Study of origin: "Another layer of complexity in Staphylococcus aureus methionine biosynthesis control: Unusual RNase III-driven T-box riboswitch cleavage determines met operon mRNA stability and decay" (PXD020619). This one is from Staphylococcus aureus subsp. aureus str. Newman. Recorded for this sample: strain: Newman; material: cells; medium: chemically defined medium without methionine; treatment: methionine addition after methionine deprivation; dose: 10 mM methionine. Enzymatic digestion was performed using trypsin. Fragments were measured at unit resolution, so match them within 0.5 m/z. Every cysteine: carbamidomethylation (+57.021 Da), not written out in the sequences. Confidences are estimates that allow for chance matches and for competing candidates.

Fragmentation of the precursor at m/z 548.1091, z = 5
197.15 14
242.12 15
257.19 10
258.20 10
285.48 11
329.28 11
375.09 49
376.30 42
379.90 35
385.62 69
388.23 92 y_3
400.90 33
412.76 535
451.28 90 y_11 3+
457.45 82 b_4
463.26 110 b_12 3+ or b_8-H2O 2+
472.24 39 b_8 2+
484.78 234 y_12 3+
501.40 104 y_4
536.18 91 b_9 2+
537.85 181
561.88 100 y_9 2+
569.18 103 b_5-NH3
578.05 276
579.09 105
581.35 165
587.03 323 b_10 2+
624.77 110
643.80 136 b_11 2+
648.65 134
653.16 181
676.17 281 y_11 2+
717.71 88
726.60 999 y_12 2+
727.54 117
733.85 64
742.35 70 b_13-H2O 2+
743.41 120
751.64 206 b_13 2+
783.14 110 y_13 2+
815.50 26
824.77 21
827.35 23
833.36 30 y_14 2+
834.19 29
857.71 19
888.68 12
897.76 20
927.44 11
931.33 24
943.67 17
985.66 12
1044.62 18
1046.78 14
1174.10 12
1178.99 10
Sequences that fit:
1. KISKEELDQTLTDLHKENLLLQK (0.99)
Mods: none | Molecular formula: C120H206N32O40 | Precursor mass error: +0.8 ppm | Explained intensity: 55% | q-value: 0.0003 | Source protein: 5-methyltetrahydropteroyltriglutamate--homocysteine methyltransferase (metE, A6QE38) | Measured neutral mass: 2735.509 Da | Order not fixed by the main ion series: K1-K4, E5-D8, H15-L19, L21-K23